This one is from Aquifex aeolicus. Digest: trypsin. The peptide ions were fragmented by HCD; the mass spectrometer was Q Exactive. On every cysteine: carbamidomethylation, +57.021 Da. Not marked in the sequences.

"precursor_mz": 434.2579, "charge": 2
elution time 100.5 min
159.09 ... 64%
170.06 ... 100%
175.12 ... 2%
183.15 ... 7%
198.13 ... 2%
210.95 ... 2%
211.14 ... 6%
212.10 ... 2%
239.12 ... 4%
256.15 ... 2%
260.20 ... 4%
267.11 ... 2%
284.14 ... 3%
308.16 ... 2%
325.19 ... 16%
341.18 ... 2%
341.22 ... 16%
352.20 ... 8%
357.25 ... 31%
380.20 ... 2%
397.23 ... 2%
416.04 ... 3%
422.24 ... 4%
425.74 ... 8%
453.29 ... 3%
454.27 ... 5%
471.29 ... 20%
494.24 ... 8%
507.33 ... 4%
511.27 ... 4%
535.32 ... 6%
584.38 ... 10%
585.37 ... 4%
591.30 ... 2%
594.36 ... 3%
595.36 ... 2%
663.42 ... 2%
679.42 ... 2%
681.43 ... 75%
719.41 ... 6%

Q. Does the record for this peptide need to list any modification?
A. No, none to report.

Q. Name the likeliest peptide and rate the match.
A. WPINPLK (99%)

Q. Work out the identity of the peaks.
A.
- 681.43: y_6
- 159.09: immonium W
- 357.25: y_3
- 471.29: y_4
- 325.19: int. PIN
- 341.22: y_6 2+
- 584.38: y_5
- 494.24: b_4-NH3
- 425.74: p-NH3 2+
- 183.15: int. PI-CO
- 211.14: int. PI
- 535.32: int. PINPL
- 454.27: y_4-NH3
- 511.27: b_4
- 260.20: y_2
- 422.24: int. PINP
- 453.29: y_4-H2O
- 284.14: b_2
- 212.10: int. NP
- 256.15: a_2
- 397.23: b_3

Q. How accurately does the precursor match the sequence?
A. Theory gives m/z 434.2580; the error is then -0.2 ppm.